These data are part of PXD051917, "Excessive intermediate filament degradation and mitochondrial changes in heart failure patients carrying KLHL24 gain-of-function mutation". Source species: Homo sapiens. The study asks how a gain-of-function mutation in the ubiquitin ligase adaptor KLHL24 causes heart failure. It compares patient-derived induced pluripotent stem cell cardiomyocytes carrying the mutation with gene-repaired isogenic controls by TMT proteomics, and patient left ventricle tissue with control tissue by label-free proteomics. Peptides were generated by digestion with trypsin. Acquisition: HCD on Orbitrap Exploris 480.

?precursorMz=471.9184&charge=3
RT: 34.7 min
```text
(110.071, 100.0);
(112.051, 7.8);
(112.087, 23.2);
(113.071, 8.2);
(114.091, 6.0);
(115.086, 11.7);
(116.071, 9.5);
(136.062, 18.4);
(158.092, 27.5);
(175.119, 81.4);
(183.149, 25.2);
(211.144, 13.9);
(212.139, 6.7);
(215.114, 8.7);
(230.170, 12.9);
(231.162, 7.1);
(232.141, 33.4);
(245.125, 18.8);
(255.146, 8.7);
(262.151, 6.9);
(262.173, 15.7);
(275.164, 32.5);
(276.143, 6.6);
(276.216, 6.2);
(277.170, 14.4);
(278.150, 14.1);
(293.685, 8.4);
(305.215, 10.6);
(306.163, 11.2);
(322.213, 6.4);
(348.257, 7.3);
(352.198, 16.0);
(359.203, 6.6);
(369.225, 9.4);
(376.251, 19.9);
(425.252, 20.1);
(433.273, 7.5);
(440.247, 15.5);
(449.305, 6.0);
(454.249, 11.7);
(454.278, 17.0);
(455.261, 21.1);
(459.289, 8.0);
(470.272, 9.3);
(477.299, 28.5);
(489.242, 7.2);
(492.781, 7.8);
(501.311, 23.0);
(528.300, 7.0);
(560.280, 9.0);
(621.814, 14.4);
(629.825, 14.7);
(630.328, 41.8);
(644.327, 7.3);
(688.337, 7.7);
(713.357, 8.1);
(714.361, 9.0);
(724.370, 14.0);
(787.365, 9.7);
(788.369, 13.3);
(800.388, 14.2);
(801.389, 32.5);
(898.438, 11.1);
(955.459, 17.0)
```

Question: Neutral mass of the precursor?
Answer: It comes to 1412.733 Da, via (m/z − 1.00728) × 3.

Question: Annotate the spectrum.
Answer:
175.119 → y1 +R
369.225 → y3 +PP
470.272 → y4 +T
713.357 → y7 +GGE
800.388 → y8 +S
376.251 → b1 +[+304.2071]-A
477.299 → b2 +T
158.092 → y1-NH3
255.146 → y2-NH3
352.198 → y3-NH3
459.289 → b2-H2O
348.257 → a1
449.305 → a2
110.071 → immonium H
112.087 → immonium R-NH3
305.215 → cleaved tag

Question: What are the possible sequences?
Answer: {"[+304.2071]-ATHSGGETPPR": "very high, 99%"}

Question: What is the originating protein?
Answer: Myosin light chain kinase 3 (MYLK3, Q32MK0), residues 324 to 334.

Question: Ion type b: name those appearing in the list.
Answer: b1 and b2.

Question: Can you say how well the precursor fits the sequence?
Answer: Theoretical m/z 471.9184; mass error +0.1 ppm.

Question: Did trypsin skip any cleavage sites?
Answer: None were missed.